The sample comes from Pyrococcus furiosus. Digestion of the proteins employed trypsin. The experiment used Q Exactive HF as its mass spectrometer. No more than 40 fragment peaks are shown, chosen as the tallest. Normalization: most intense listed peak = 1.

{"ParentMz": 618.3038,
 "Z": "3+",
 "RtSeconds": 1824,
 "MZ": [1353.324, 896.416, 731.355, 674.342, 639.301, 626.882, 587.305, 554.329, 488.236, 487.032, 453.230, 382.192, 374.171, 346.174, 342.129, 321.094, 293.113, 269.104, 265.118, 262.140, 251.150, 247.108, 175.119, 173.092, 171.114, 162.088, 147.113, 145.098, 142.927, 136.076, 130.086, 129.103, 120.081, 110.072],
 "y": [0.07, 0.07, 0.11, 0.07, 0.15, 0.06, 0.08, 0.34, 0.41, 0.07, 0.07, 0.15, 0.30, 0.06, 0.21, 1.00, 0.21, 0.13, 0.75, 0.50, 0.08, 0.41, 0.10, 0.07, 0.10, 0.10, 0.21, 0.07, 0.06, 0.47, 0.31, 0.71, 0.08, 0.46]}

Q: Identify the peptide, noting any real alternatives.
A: EYVALMHLHGDVPEDK
Assignment confidence: 99%

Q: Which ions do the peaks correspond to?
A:
| m/z | ion |
|---|---|
| 110.07 | immonium H |
| 129.10 | y1-H2O |
| 130.09 | y1-NH3 |
| 136.08 | immonium Y |
| 147.11 | y1 |
| 171.11 | internal VA |
| 251.15 | internal HL |
| 262.14 | y2 |
| 265.12 | a2 |
| 293.11 | b2 |
| 342.13 | internal PED |
| 374.17 | b3-H2O |
| 382.19 | internal LMH |
| 453.23 | internal ALMH |
| 488.24 | y4 |
| 587.31 | y5 |
| 639.30 | y11 2+ |
| 731.36 | y13 2+ |
| 896.42 | y8 |

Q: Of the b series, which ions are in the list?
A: b2.

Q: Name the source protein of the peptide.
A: Probable tRNA pseudouridine synthase B (truB, Q7LWY0), residues 109 to 124.

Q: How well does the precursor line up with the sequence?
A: Expected m/z 618.3015; deviation +3.8 ppm.

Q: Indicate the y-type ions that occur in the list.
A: y1, y2, y4, y5, y8, y11 and y13.